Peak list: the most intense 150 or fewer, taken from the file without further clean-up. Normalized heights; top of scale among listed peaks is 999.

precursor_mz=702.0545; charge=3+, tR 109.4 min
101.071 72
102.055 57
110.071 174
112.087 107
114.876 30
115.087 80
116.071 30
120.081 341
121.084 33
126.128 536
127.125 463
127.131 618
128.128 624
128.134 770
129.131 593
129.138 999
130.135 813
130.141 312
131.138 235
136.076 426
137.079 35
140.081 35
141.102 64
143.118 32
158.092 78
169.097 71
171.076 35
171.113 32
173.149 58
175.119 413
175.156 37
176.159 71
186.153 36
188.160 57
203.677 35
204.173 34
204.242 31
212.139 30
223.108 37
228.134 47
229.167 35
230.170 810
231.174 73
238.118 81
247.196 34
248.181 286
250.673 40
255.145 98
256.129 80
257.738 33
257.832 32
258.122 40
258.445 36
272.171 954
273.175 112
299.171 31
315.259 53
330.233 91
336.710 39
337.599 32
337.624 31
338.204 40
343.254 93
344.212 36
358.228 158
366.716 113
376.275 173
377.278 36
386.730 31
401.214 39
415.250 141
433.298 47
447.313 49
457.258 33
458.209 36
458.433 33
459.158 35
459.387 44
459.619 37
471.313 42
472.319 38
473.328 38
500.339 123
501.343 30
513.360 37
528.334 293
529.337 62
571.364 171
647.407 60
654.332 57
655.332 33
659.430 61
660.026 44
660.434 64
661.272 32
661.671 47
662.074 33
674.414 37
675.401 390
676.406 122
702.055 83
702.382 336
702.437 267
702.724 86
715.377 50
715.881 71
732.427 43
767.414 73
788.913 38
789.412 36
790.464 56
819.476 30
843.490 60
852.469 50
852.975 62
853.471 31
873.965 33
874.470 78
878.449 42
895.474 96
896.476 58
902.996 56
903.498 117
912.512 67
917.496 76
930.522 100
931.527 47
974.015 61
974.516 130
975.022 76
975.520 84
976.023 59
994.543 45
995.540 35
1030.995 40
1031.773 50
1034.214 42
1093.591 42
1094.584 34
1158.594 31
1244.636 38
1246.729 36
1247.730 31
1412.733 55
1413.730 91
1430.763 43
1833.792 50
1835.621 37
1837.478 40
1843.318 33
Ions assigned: reporter ion (129.138) | y2 (272.171) | reporter ion (130.135) | whole tag (230.170) | reporter ion (128.134) | reporter ion (128.128) | reporter ion (127.131) | reporter ion (129.131) | reporter ion (126.128) | reporter ion (127.125) | imm. Y (136.076) | y1 (175.119) | b4 (675.401) | imm. F (120.081) | reporter ion (130.141) | b3 (528.334) | reporter ion (131.138) | b1 (358.228) | b2 (415.250) | a3 (500.339) | b4 isotope (676.406) | y2 isotope (273.175) | imm. R-NH3 (112.087) | b7 (930.522) | y2-NH3 (255.145) | y7-NH3 (895.474) | a1 (330.233) | y12-NH3 isotope (1413.730) | precursor 3+ (702.055) | internal PAS-H2O (238.118) | internal PAS (256.129) | y1-NH3 (158.092) | y6-NH3 (767.414) | whole tag isotope (231.174) | imm. Q (101.071) | internal PA (169.097) | y12 2+ isotope (715.881) | internal PA-CO (141.102) | b3 isotope (529.337) | b13 2+ isotope (852.975) | b6 (843.490) | a4 (647.407) | y7-NH3 isotope (896.476) | y5-NH3 (654.332) | imm. E (102.055) | y12-NH3 (1412.733) | y12 2+ (715.377) | b13 2+ (852.469) | b7 isotope (931.527) | internal VQ (228.134) | y8-NH3 (994.543) | b8 (1093.591) | y3 (401.214) | y13 2+ (788.913) | y10-NH3 (1244.636) | y13 2+ isotope (789.412) | imm. Y isotope (137.079) | y8-NH3 isotope (995.540) | imm. F isotope (121.084) | y15 2+ (873.965) | y5-NH3 isotope (655.332) | internal GI-CO (143.118) | internal GI (171.113) | b13 2+ 2nd isotope (853.471) | a3 isotope (501.343)
Hits: {"(+229.16)-QGIFPASYVQINREPR": 0.99}
Theoretical neutral mass: 2103.1428 Da
Precursor mass error: -0.5 ppm
Intensity explained: 71%
Bonds covered: 10 of 15
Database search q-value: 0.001
Protein match: Vinexin (Sorbs3, Q9R1Z8)
Location: 566-581
Neutral mass: 2103.142 Da

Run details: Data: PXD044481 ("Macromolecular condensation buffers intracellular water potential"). Species: Mus musculus. Sample details: material: primary lung fibroblasts; tmt channels: control, hypoosmotic, hyperosmotic, low temperature, high temperature (duplicates) mixed in one run. Digestion of the proteins employed trypsin. The mass spectrometer used was Q Exactive, with HCD as the fragmentation method.